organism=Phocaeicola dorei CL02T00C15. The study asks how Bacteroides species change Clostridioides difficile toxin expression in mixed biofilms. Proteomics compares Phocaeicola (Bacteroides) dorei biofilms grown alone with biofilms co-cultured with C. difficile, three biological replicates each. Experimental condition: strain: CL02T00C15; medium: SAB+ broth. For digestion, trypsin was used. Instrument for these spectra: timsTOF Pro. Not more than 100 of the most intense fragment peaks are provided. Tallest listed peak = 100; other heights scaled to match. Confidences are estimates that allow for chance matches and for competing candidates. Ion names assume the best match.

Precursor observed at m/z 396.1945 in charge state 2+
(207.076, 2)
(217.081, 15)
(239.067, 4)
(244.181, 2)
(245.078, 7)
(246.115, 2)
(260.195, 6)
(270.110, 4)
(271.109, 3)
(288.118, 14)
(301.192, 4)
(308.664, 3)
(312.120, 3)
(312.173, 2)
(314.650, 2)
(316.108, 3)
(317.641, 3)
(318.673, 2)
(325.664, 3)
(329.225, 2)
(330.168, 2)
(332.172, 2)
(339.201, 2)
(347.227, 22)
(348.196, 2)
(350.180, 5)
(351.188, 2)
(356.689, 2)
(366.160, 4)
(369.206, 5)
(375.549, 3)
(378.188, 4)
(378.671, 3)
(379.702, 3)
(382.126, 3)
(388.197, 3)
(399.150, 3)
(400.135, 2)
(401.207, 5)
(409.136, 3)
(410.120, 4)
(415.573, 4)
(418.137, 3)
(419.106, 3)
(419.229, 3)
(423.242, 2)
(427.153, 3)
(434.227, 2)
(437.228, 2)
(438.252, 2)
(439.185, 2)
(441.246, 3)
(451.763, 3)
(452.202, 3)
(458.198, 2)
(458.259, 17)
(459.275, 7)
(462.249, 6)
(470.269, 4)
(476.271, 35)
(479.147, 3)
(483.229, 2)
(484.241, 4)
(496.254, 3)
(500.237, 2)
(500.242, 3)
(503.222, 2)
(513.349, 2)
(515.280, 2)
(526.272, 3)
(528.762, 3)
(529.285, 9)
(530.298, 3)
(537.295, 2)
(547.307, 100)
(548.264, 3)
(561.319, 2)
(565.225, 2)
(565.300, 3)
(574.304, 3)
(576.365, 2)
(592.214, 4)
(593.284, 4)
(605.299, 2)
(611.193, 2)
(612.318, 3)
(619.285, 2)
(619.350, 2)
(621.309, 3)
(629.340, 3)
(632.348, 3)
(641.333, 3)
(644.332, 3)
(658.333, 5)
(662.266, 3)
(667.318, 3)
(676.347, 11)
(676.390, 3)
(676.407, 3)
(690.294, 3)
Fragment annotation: 260.195 y2 +LK | 347.227 y3 +S | 476.271 y4 +E | 547.307 y5 +A | 676.347 y6 +E | 245.078 b2 +DE | 458.259 y4-H2O | 658.333 y6-H2O | 330.168 y6-NH3++ | 217.081 a2 | 288.118 a3
Best candidate: DEAESLK
Confidence: 0.99
PTMs: none
Molecular formula: C32H54N8O15
Calculated mass: 790.3709 Da
Matched intensity: 47%
Backbone bonds with an ion: 5 of 6
Protein: Large ribosomal subunit protein bL12 (rplL, A0A076IUH2)
Species: Phocaeicola dorei
Residues the ladder does not order: L6-K7